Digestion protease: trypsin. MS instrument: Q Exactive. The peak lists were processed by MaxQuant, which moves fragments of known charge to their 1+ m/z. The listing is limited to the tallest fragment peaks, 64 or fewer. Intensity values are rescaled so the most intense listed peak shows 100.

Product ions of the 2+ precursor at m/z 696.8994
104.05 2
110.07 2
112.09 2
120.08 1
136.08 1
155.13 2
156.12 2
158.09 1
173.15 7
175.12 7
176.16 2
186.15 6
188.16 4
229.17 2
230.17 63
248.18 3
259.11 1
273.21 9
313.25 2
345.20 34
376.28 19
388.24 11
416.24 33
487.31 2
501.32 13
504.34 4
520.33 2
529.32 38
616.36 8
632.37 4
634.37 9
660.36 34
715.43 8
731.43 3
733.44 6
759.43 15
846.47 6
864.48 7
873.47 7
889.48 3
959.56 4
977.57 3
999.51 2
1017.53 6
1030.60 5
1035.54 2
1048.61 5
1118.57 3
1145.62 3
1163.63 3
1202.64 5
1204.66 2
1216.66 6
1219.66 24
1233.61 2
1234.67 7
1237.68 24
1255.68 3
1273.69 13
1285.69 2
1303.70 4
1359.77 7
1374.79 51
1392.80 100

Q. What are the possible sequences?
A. [+229.1629]-DALM[+15.9949]VNQK[+229.1629] (prob. 99%)

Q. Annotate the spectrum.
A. 104.05 is imm M, 230.17 is tag ion, 345.20 is b1, 376.28 is y1, 388.24 is a2, 416.24 is b2, 487.31 is y2-17, 501.32 is a3, 504.34 is y2, 529.32 is b3, 864.48 is y5, 889.48 is b6, 977.57 is y6, 999.51 is b7-18, 1017.53 is b7, 1048.61 is y7, 1392.80 is parent

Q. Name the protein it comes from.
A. Hypothetical lipoprotein (H16_B2304, Q0JYT8), residues 120 to 127.